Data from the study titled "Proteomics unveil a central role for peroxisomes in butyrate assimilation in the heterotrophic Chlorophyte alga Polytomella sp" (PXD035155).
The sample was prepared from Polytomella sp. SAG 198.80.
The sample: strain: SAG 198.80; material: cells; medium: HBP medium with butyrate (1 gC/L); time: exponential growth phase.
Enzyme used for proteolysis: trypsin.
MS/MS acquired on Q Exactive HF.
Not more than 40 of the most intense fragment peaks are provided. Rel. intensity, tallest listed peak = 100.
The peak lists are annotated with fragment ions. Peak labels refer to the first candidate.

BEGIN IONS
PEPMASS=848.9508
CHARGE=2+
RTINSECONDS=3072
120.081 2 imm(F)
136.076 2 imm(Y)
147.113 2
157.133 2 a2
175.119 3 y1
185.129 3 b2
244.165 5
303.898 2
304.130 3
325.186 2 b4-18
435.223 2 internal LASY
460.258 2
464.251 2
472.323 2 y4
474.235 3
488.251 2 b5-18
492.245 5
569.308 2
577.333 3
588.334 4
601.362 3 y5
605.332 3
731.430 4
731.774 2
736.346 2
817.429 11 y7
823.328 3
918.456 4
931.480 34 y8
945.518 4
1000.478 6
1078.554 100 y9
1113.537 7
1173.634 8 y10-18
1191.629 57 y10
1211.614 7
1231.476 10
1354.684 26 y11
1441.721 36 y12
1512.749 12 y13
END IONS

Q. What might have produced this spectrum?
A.
1. ALASYLFNSEEALIR (confidence 99%)

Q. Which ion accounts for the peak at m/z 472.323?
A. At m/z 472.323 the ion is y4, which denotes the last 4 residues (ALIR), charge 1+.

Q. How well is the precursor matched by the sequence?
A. Theory gives m/z 848.9489; the error is then +2.3 ppm.

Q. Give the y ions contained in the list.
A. y1, y4, y5, y7, y8, y9, y10, y11, y12 and y13.